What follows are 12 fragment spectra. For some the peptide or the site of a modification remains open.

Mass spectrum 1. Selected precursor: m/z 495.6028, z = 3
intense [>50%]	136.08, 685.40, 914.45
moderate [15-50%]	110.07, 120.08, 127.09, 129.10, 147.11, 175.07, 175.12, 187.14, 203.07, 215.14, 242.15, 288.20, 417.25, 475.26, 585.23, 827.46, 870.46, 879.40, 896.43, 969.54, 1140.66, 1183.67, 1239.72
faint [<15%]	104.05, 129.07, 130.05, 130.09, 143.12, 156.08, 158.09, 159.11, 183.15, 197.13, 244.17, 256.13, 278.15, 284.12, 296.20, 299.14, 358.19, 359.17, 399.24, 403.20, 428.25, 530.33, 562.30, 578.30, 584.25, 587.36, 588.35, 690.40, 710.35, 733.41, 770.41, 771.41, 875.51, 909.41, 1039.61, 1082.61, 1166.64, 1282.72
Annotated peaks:
147.11: y1 +K
278.15: y2 +M
562.30: y5 +GNI
733.41: y6 +K[Carbamyl]
870.46: y7 +H
969.54: y8 +V
1082.61: y9 +L
1183.67: y10 +T
1282.72: y11 +V
203.07: b2 +DS
129.10: y1-H2O
130.09: y1-NH3
1166.64: y10-NH3
284.12: b3-H2O
175.07: a2
104.05: imm M
110.07: imm H
First choice: DSVTLVHK[Carbamyl]GNIMK, 0.90

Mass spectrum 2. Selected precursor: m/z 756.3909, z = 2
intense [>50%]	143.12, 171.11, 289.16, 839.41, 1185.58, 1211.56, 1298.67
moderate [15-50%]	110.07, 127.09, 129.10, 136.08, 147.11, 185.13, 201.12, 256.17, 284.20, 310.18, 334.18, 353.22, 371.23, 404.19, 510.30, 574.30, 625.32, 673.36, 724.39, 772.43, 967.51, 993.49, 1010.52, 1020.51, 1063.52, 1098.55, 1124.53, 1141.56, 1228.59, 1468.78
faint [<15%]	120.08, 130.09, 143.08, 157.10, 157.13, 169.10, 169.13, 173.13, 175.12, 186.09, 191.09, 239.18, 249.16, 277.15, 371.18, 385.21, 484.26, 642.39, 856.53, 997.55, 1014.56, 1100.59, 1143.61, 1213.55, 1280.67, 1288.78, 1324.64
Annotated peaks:
147.11: y1 +K
310.18: y2 +Y
510.30: y4 +SI
625.32: y5 +D
724.39: y6 +V
839.41: y7 +D
1010.52: y8 +K[Carbamyl]
1141.56: y9 +M
1228.59: y10 +S
171.11: b2 +AV
284.20: b3 +I
371.23: b4 +S
673.36: b6 +MK[Carbamyl]
129.10: y1-H2O
130.09: y1-NH3
993.49: y8-NH3
1124.53: y9-NH3
1211.56: y10-NH3
1324.64: y11-NH3
353.22: b4-H2O
484.26: b5-H2O
1185.58: b11-NH3
143.12: a2
173.13: internal IS-CO
201.12: internal IS
249.16: internal IY-CO
277.15: internal IY
136.08: imm Y
First choice: AVISMK[Carbamyl]DVDSIYK, 0.90

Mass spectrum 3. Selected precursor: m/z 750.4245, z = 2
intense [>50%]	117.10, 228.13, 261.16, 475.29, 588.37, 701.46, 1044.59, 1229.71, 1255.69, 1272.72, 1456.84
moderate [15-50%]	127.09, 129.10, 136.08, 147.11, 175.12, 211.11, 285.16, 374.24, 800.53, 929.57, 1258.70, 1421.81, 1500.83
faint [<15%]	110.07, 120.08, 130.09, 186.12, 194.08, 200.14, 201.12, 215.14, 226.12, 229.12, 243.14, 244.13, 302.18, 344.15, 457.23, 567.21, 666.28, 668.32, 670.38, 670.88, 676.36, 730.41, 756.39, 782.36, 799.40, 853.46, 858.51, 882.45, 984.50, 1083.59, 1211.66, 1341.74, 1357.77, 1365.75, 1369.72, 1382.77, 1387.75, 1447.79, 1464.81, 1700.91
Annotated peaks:
147.11: y1 +K
261.16: y2 +N
374.24: y3 +L
475.29: y4 +T
588.37: y5 +L
701.46: y6 +I
800.53: y7 +V
929.57: y8 +E
1044.59: y9 +D
1272.72: y11 +GK[Carbamyl]
228.13: b2 +VQ
285.16: b3 +G
799.40: b7
129.10: y1-H2O
130.09: y1-NH3
244.13: y2-NH3
1255.69: y11-NH3
1382.77: y12-H2O
211.11: b2-NH3
782.36: b7-NH3
200.14: a2
215.14: internal LT
344.15: internal DEV
457.23: internal DEVI
First choice: VQGK[Carbamyl]DEVILTLNK, 0.90

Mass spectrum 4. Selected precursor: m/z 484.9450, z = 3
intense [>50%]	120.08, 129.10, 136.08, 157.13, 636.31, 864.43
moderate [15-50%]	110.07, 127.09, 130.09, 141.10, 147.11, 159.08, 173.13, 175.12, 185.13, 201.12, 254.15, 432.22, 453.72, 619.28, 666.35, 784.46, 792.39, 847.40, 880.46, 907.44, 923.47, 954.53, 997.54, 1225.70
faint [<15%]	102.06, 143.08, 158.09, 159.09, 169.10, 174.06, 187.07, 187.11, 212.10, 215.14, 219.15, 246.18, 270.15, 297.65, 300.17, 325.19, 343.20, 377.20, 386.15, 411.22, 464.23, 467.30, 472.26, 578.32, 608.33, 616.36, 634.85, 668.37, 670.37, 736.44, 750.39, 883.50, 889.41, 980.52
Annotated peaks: nothing assigned
First choice: unknown

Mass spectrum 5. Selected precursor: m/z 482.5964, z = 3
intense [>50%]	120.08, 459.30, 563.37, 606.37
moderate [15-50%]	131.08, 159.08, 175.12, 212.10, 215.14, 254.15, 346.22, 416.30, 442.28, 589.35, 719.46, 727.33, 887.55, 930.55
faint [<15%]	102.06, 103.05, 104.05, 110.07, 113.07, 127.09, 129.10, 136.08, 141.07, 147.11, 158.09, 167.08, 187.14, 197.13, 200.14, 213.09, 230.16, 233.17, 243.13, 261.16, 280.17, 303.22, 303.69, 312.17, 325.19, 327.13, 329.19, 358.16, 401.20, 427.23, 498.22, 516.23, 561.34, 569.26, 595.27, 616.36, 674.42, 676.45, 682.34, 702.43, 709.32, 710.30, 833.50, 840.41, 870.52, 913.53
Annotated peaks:
175.12: y1 +R
346.22: y2 +K[Carbamyl]
459.30: y3 +I
230.16: y3^2
606.37: y4 +F
303.69: y4^2
719.46: y5 +L
833.50: y6 +N
930.55: y7 +P
159.08: b2 +GT
401.20: b4 +LE
516.23: b5 +D
727.33: b7 +PN
840.41: b8 +L
158.09: y1-NH3
329.19: y2-NH3
442.28: y3-NH3
589.35: y4-NH3
702.43: y5-NH3
913.53: y7-NH3
141.07: b2-H2O
254.15: b3-H2O
498.22: b5-H2O
595.27: b6-H2O
709.32: b7-H2O
710.30: b7-NH3
131.08: a2
187.14: internal TL-CO
197.13: internal TL-H2O
212.10: internal PN
213.09: internal DP
215.14: internal TL
233.17: internal LF-CO
243.13: internal LE
261.16: internal LF
325.19: internal PNL
327.13: internal DPN
358.16: internal LED
102.06: imm E
120.08: imm F
First choice: GTLEDPNLFIK[Carbamyl]R, 0.90

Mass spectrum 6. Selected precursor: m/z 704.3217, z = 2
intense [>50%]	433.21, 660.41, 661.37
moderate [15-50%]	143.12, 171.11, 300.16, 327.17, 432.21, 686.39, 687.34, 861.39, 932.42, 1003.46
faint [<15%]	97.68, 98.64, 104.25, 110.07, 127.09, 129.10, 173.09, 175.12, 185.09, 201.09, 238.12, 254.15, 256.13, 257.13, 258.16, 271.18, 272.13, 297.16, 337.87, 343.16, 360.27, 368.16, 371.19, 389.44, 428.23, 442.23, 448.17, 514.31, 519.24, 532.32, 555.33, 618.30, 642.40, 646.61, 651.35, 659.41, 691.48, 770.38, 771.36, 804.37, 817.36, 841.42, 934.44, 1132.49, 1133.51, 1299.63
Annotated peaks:
175.12: y1 +R
519.24: y9^2
171.11: b2 +AV
300.16: b3 +E
371.19: b4 +A
442.23: b5 +A
841.42: b9
1132.49: b11 +C[Carbamidomethyl]M
258.16: y2-H2O
143.12: a2
First choice: AVEAAGGE[Carbamidomethyl]VC[Carbamidomethyl]MTR, 0.40 / AVEAAGGEVC[Carbamidomethyl]M[Carbamidomethyl]TR, 0.05 / something else, 0.55

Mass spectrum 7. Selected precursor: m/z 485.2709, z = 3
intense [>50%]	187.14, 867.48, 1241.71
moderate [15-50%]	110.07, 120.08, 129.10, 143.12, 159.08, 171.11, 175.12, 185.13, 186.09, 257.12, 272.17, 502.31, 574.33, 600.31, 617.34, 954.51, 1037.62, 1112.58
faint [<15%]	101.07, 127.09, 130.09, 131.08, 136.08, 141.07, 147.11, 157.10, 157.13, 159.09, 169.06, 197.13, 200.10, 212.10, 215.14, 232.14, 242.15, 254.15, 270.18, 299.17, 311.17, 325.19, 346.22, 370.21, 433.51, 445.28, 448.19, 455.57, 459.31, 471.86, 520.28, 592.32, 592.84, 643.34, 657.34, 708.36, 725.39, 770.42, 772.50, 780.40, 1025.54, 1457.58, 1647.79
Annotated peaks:
147.11: y1 +K
520.28: y4 +MLE
657.34: y5 +H
770.42: y6 +L
867.48: y7 +P
954.51: y8 +S
1025.54: y9 +A
1112.58: y10 +S
157.10: b2 +VG
270.18: b3 +L
130.09: y1-NH3
129.10: a2
242.15: internal GLA
592.32: internal PLHML
110.07: imm H
First choice: VGLASASPLHMLEK at M+1, 0.99

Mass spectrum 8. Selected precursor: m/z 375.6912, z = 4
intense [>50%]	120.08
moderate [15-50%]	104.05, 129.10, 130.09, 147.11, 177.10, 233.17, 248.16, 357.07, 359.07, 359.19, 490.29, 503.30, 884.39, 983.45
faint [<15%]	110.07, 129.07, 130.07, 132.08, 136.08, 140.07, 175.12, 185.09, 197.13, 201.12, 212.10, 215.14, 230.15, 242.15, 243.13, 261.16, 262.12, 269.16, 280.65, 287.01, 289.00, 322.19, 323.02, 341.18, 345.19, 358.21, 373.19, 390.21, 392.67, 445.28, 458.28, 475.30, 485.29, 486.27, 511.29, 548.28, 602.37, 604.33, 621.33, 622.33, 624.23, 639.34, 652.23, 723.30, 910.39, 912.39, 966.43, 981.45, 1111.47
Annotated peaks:
147.11: y1 +K
248.16: y2 +T
261.16: b2 +FL
912.39: b7
129.10: y1-H2O
130.09: y1-NH3
230.15: y2-H2O
358.21: y3-H2O
359.19: y3-NH3
233.17: a2
884.39: a7
242.15: internal LQ
120.08: imm F
First choice: FLEQQNQVLQTK and an aluminium ion in place of three protons (+23.958 Da), position not fixed by the fragments, 0.40 / something else, 0.60

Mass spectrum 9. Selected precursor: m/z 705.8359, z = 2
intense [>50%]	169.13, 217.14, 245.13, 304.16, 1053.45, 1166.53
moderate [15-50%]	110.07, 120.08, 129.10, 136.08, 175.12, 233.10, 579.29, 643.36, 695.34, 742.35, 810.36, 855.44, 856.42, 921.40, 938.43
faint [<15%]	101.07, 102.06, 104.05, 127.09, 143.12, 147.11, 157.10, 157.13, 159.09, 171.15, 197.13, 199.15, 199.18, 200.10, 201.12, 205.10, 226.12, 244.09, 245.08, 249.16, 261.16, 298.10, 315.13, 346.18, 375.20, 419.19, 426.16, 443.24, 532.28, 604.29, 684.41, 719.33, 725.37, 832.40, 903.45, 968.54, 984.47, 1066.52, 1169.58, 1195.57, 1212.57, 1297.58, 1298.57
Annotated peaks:
175.12: y1 +R
304.16: y2 +E
419.19: y3 +D
532.28: y4 +I
695.34: y5 +Y
810.36: y6 +D
938.43: y7 +Q
1053.45: y8 +D
1166.53: y9 +L
1297.58: y10 +M
245.13: b2 +IM
921.40: y7-NH3
217.14: a2
244.09: internal DQ
245.08: internal DE
101.07: imm Q
102.06: imm E
104.05: imm M
136.08: imm Y
First choice: IMLDQDYIDER, 0.90

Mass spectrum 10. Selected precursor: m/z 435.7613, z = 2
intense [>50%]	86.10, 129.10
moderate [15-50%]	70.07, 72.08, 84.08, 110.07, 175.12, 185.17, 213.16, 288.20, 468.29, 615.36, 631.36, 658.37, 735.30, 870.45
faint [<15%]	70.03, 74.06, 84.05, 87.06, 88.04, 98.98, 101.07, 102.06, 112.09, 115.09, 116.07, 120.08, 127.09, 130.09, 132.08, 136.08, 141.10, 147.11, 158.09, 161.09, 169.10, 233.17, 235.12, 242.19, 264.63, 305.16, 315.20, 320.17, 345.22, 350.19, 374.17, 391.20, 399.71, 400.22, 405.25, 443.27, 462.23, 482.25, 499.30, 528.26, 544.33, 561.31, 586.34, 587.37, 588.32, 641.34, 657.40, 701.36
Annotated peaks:
175.12: y1 +R
443.27: y3 +PK[Carbamyl]
544.33: y4 +T
658.37: y5 +N
213.16: b2 +IV
158.09: y1-NH3
641.34: y5-NH3
185.17: a2
70.07: imm P
72.08: imm V
74.06: imm T
86.10: imm L/I
87.06: imm N
112.09: imm R-NH3
First choice: IVNTPK[Carbamyl]R, 0.90

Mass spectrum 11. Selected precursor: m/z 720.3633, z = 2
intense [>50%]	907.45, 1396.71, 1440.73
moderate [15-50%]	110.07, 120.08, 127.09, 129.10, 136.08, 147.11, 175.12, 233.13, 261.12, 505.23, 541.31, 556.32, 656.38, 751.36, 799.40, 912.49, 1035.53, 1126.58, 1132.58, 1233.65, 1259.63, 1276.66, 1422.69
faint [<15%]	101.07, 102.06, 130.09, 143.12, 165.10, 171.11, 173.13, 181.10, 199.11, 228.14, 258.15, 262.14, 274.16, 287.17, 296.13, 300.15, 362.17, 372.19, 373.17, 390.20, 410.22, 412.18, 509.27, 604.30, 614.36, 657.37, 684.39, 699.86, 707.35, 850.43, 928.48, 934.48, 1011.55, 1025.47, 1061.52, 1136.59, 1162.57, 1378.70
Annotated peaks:
147.11: y1 +K
262.14: y2 +D
390.20: y3 +Q
505.23: y4 +D
604.30: y5 +V
751.36: y6 +F
850.43: y7 +V
907.45: y8 +G
1276.66: y11 +PTK[Carbamyl]
261.12: b2 +YP
362.17: b3 +T
129.10: y1-H2O
130.09: y1-NH3
372.19: y3-H2O
373.17: y3-NH3
1061.52: y9-NH3
1162.57: y10-NH3
1259.63: y11-NH3
233.13: a2
101.07: imm Q
120.08: imm F
136.08: imm Y
First choice: YPTK[Carbamyl]GVFVDQDK, 0.90

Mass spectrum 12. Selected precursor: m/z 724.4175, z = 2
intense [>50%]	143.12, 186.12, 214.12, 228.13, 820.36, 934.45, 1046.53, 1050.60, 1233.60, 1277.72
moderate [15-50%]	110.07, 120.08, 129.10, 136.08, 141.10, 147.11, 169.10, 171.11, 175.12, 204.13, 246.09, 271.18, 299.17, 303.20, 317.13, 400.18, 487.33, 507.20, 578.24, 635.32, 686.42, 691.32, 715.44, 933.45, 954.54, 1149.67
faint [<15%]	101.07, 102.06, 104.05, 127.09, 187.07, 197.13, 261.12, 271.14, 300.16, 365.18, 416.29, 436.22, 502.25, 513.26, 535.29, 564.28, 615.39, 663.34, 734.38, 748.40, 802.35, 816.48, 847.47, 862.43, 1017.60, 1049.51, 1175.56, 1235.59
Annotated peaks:
147.11: y1 +K
204.13: y2 +G
303.20: y3 +V
416.29: y4 +I
487.33: y5 +A
615.39: y6 +Q
686.42: y7 +A
1050.60: y11
1149.67: y12 +V
1277.72: y14 +GA
171.11: b2 +AV
228.13: b3 +G
299.17: b4 +A
129.10: y1-H2O
186.12: y2-H2O
143.12: a2
271.18: a4
271.14: internal AQA
365.18: internal N[Ammonia-loss]GPI
101.07: imm Q
First choice: AVGAVN[Ammonia-loss]GPIAQAIVGK, 0.70 / something else, 0.30

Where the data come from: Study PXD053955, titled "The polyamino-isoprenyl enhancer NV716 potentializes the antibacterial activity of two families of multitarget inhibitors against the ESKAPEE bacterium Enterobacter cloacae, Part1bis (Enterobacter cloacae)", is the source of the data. organism=Enterobacter cloacae. Protease used: trypsin. Data acquired on Q Exactive Plus. Fragment m/z values are singly charged equivalents where a charge could be assigned, and as recorded otherwise.